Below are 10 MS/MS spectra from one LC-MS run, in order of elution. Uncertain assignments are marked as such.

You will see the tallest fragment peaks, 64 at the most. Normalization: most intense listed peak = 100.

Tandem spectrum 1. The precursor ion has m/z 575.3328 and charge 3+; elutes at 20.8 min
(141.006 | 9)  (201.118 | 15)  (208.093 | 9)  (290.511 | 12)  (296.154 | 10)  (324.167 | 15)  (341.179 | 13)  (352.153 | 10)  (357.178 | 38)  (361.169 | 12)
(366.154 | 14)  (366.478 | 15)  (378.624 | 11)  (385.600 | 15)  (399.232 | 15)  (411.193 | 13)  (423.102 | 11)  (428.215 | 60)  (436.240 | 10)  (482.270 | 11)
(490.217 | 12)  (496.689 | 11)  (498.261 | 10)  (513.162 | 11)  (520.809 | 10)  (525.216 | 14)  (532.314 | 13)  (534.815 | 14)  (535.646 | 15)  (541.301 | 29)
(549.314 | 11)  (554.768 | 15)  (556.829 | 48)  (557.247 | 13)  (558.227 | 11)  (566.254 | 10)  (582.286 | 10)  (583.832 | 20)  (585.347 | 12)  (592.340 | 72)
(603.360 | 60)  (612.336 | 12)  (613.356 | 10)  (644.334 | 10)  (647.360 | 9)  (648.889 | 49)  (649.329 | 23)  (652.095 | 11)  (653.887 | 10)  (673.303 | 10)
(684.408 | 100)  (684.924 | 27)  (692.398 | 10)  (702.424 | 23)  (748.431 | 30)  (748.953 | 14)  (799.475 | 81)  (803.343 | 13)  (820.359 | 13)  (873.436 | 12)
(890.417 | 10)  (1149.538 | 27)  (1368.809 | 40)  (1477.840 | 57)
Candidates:
1) DLQAIAGQKPVATK[+57.0215]AR	70%
2) something else	30%
Labelled peaks: b3 (357.178) | b4-NH3 (411.193) | b4 (428.215) | y4 (532.314) | b5 (541.301) | y10^2 (556.829) | y11-NH3^2 (583.832) | y5-H2O (585.347) | y11^2 (592.340) | y5 (603.360) | b6 (612.336) | b13^2 (647.360) | y12^2 (648.889) | y13^2 (684.408) | y6 (702.424) | y14^2 (748.431) | y7 (799.475) | y14-H2O (1477.840)

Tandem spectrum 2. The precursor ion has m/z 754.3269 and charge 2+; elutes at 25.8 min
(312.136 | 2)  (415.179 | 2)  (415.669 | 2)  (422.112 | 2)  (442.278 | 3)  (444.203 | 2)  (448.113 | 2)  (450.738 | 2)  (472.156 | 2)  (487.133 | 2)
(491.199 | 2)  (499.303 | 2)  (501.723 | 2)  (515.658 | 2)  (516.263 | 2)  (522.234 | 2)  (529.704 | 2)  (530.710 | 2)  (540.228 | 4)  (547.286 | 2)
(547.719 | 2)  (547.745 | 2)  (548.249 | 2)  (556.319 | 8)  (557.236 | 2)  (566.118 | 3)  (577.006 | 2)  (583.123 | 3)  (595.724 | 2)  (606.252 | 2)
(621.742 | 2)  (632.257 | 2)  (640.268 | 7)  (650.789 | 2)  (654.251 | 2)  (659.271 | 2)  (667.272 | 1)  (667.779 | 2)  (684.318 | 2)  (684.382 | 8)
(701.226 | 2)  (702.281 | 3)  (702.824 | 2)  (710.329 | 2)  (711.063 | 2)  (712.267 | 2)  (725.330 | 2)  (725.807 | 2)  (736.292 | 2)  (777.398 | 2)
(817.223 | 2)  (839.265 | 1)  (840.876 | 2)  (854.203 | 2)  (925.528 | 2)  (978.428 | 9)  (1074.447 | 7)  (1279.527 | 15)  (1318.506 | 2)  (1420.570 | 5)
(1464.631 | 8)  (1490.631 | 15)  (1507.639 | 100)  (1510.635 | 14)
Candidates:
1) LDADDLQQGGPAVR + an iron(III) ion in place of three protons (+52.911 Da) (site open)	90%
Labelled peaks: b4 (415.179) | y4 (442.278) | y5 (499.303) | y6 (556.319) | b5 (583.123) | y12^2 (640.268) | y7 (684.382) | y9 (925.528) | y12 (1279.527) | prec (1507.639)

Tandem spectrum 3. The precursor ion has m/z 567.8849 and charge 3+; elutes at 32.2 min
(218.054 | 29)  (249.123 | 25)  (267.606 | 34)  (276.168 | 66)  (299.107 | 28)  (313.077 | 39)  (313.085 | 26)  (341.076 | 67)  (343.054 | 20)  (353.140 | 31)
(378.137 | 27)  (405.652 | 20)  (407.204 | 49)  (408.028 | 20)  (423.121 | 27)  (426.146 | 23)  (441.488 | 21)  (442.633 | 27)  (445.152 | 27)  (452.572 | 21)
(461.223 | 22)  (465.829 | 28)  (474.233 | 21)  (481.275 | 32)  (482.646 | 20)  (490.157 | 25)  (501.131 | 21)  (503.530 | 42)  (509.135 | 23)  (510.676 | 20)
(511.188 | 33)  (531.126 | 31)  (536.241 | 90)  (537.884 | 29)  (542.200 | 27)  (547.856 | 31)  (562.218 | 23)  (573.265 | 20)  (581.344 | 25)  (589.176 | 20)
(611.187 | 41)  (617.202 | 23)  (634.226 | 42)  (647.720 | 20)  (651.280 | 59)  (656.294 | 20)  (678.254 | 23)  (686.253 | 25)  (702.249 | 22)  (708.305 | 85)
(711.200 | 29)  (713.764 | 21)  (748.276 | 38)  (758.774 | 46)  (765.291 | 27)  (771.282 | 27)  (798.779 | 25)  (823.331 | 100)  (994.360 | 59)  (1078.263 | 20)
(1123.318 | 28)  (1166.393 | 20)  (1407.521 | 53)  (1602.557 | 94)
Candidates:
1) VANPVVDMDGDEMTR, carrying an iron(III) ion in place of three protons (+52.911 Da) at an undetermined site	90%
Labelled peaks: y2 (276.168) | y3 (407.204) | b5 (481.275) | y4 (536.241) | prec-NH3^3 (562.218) | y10^2 (611.187) | y5 (651.280) | y6 (708.305) | b7 (748.276) | y7 (823.331) | b9 (994.360) | b11 (1166.393) | y14 (1602.557)

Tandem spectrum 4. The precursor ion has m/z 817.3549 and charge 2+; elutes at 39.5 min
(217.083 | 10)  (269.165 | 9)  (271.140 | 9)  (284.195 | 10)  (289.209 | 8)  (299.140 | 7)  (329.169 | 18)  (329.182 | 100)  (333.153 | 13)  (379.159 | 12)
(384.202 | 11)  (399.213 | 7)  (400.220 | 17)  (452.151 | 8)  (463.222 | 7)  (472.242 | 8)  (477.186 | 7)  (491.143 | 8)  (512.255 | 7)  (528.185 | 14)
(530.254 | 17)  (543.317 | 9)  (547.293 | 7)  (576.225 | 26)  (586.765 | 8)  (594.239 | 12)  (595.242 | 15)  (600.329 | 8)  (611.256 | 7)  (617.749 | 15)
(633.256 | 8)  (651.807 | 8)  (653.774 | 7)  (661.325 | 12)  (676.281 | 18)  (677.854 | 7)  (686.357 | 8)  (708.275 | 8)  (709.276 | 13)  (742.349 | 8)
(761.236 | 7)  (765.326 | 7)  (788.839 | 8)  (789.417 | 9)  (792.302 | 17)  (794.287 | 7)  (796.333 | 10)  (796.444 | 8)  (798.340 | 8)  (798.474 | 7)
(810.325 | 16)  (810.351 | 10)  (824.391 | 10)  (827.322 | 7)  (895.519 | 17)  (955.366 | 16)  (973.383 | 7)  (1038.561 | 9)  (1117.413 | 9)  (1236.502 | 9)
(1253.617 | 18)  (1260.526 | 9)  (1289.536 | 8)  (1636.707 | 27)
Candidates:
1) YDDTVDTYNFAPVN	99%
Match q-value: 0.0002
Labelled peaks: y3 (329.182) | NFA internal (333.153) | TYN internal (379.159) | y4 (400.220) | y5-NH3 (530.254) | y5 (547.293) | b5-H2O (576.225) | b5 (594.239) | y6 (661.325) | b6 (709.276) | b7-H2O (792.302) | b7 (810.325) | y7 (824.391) | b8-H2O (955.366) | b8 (973.383)

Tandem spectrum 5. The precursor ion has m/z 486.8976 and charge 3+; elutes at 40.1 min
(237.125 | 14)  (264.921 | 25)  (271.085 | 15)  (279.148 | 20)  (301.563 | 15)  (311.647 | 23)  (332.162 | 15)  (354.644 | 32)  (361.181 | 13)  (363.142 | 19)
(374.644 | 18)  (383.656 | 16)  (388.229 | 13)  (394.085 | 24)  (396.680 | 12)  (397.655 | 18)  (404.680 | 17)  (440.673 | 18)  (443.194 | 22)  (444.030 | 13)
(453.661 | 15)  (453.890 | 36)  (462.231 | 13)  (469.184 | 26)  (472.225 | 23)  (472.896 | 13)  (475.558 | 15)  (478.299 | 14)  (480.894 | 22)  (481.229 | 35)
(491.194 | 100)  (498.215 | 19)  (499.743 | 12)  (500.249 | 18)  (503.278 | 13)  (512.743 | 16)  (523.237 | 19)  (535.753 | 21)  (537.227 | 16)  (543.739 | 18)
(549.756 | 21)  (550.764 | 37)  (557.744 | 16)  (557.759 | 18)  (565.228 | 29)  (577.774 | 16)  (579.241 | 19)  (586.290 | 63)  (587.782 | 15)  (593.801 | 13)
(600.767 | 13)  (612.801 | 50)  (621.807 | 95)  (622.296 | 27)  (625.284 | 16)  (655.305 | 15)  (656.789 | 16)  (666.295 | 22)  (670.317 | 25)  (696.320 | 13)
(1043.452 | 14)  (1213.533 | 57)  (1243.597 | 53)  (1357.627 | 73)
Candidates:
1) TDAATSPALDFIAK with a calcium ion in place of two protons (+37.947 Da) (unlocalised)	30%
2) something else	70%
Labelled peaks: y4 (478.299) | prec-H2O^3 (480.894) | prec-NH3^3 (481.229) | y9^2 (500.249) | y10^2 (550.764) | y11-NH3^2 (577.774) | y11^2 (586.290) | y12-H2O^2 (612.801) | y12^2 (621.807) | y13-H2O^2 (670.317) | y13 (1357.627)

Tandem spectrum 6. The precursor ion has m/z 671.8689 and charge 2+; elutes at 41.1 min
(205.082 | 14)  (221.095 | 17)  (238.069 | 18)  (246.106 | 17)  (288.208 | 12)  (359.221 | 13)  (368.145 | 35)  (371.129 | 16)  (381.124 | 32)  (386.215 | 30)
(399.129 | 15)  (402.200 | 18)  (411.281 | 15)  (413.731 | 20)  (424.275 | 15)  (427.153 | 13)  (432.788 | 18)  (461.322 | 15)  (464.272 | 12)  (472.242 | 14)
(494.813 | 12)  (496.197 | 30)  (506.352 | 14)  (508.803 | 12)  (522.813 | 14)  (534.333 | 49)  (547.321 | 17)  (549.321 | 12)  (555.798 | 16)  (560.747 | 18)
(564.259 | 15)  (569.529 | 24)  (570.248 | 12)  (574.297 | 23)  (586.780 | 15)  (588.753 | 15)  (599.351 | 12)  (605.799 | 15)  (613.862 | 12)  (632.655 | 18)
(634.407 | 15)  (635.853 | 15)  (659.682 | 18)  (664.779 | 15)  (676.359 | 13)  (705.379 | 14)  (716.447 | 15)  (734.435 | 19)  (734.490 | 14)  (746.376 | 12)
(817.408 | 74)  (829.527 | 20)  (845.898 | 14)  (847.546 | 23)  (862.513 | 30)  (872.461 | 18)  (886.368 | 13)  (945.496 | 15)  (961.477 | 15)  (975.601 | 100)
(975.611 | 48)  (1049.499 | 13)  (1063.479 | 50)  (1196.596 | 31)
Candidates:
1) LLGHLVTLQYGE	55%
2) something else	45%
Labelled peaks: y2 (205.082) | y3 (368.145) | b8^2 (424.275) | b5 (534.333) | b7-H2O (716.447) | b8-H2O (829.527) | b8 (847.546) | b9 (975.601)

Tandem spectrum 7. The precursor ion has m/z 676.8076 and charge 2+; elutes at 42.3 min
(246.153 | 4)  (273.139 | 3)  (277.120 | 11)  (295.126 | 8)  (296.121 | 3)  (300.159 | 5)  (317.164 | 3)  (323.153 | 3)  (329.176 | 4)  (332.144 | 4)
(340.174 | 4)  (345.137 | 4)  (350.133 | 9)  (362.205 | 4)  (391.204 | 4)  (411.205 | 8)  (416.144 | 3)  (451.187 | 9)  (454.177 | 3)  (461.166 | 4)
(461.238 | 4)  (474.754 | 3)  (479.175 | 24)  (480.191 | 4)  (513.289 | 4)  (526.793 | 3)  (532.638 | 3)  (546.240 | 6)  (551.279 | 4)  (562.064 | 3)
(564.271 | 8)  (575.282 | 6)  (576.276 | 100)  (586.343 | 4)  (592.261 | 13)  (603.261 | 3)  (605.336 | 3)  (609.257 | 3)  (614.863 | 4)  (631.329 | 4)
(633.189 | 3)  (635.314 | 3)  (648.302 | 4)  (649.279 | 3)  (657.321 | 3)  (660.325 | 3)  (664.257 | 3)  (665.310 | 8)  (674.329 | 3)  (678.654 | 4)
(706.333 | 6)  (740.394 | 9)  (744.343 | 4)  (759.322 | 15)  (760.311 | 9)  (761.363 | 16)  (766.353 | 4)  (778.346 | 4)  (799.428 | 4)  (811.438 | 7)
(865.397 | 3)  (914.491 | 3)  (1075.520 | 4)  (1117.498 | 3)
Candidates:
1) SDFELGQPGQGAF	85%
2) something else	15%
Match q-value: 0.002
Labelled peaks: FE internal (277.120) | b3 (350.133) | b4-H2O (461.166) | b4 (479.175) | y6 (576.276) | b5 (592.261) | b6 (649.279) | b7-H2O (759.322) | b7-NH3 (760.311) | y8 (761.363)

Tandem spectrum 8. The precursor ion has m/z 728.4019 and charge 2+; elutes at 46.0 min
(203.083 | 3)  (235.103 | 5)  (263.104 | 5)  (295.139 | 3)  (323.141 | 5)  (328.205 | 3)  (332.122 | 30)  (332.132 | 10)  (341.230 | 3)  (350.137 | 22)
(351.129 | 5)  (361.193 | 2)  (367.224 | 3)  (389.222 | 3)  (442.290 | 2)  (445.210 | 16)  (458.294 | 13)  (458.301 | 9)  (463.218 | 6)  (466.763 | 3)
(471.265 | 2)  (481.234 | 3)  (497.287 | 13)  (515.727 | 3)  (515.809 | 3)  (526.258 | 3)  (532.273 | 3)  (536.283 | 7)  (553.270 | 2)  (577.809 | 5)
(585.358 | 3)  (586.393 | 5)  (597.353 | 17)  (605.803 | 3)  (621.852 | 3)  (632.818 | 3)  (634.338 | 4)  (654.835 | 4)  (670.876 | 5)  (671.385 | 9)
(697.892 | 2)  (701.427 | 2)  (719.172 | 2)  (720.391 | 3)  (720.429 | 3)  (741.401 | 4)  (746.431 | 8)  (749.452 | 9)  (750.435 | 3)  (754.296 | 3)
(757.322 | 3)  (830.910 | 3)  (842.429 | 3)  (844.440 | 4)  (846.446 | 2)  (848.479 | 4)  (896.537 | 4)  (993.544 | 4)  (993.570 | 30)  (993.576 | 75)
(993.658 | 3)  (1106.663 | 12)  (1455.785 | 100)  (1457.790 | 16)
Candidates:
1) DFSLPFYKPLTK	99%
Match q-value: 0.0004
Labelled peaks: b2 (263.104) | b3-H2O (332.122) | b3 (350.137) | YKP internal (389.222) | b4-H2O (445.210) | y4 (458.294) | b4 (463.218) | y8^2 (497.287) | y5 (586.393) | y10^2 (597.353) | y11^2 (670.876) | y6 (749.452) | y7 (896.537) | y8 (993.576) | y9 (1106.663) | prec (1455.785)

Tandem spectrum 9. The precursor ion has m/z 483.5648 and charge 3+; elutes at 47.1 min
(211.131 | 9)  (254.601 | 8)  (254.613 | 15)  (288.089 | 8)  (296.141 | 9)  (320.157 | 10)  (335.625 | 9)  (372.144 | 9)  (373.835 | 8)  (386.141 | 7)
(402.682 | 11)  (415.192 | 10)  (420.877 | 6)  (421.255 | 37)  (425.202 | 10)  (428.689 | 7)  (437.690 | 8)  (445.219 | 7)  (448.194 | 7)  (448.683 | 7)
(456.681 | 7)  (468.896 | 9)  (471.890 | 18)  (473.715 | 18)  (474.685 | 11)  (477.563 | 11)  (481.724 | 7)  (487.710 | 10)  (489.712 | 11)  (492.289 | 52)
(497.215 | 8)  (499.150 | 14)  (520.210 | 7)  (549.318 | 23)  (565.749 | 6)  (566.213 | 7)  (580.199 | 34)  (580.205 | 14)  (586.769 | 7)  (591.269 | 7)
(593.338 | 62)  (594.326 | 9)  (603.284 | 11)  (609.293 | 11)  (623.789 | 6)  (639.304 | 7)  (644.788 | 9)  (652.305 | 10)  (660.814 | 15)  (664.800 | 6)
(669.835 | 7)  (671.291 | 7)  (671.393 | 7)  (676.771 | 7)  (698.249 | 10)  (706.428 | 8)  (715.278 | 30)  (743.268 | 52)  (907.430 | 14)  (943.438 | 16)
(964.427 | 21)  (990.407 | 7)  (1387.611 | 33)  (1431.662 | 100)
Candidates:
1) QANIDYLTAFVR with a calcium ion in place of two protons (+37.947 Da) (unlocalised)	90%
Labelled peaks: y3^2 (211.131) | b3-H2O (296.141) | TAF internal (320.157) | y3 (421.255) | prec-H2O^3 (477.563) | y4 (492.289) | b5 (580.205) | y5 (593.338) | y11-NH3^2 (652.305) | y11^2 (660.814) | y6 (706.428) | b6 (743.268)

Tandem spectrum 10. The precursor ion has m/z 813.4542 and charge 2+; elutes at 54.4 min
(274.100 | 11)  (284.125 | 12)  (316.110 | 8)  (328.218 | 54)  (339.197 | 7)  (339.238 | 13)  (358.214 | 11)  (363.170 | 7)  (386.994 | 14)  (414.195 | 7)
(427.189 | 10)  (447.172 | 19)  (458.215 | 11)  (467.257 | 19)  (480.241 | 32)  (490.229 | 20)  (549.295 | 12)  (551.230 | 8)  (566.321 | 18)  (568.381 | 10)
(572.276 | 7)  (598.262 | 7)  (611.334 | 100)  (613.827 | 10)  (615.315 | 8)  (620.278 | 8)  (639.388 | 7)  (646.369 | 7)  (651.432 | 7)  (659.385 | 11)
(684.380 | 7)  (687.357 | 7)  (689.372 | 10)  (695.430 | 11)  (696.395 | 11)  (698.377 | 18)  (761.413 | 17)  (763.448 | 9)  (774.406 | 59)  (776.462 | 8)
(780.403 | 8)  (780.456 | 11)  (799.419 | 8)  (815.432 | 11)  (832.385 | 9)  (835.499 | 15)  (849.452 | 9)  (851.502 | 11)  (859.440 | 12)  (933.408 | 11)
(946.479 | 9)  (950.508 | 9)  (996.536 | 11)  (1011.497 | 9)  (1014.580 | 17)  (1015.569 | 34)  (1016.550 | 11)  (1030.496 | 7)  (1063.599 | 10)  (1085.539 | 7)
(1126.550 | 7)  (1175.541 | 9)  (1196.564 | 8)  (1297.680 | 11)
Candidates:
1) QALGPVLTAYPDAPVI at M+1	80%
2) something else	20%
Labelled peaks: y3 (328.218) | b5 (467.257) | PDAPV internal (480.241) | b6-NH3 (549.295) | b6 (566.321) | y6 (611.334) | b8-NH3 (763.448) | y7 (774.406) | b8 (780.456) | b9 (851.502) | y9 (946.479) | b10-H2O (996.536) | b10 (1014.580) | b13 (1297.680)

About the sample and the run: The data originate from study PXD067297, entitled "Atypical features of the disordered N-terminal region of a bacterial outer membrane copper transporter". The analysed material came from Caulobacter vibrioides NA1000. The digesting enzyme was trypsin. Data were collected on timsTOF Pro.